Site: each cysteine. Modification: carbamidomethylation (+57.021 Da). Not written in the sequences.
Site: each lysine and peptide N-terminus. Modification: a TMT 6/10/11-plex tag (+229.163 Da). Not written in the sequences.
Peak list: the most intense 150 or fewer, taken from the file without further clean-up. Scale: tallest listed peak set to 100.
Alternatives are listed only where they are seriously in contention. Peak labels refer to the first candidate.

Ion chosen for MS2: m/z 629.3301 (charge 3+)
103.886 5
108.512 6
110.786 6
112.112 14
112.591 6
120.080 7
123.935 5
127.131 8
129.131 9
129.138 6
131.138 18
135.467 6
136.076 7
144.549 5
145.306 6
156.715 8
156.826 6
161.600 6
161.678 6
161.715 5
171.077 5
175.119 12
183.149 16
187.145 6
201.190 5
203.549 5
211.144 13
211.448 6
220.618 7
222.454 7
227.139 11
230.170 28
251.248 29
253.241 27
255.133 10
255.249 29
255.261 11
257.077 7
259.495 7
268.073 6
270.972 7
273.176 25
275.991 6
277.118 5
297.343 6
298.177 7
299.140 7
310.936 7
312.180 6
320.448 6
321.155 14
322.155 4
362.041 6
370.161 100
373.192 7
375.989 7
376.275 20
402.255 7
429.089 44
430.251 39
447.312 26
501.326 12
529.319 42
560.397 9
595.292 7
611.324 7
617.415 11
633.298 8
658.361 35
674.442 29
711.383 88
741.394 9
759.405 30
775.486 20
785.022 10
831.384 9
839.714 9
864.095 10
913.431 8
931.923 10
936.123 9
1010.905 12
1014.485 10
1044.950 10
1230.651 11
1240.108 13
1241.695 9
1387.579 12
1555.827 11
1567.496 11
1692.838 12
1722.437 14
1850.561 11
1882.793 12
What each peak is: y1 175.119, y5 711.383, y7 913.431, y8 1014.485, b2 430.251, b3 529.319, b4 658.361, b5 759.405, y2-NH3 321.155, b5-H2O 741.394, a2 402.255, a3 501.326, imm Y 136.076, whole tag 230.170, reporter ion 127.131, reporter ion 129.131, reporter ion 129.138, reporter ion 131.138
Peptide: EAVETITSDPLYYR
Certainty: firm, 99%
Matched intensity: 30%
Bonds covered: 8 of 13
Order taken from the database: E1-A2, S8-D9, P10-Y13

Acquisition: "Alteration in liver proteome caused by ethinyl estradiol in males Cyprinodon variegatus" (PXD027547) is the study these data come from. Organism(s): Cyprinodon variegatus. Sample details: run type: fraction series; material: liver; sex: male; TMT mix: 5 ethinyl estradiol 100 ng/L pools and 5 solvent control (DMSO) pools; time: 7 days exposure. Peptides were generated by digestion with trypsin. Acquired on LTQ Orbitrap Elite.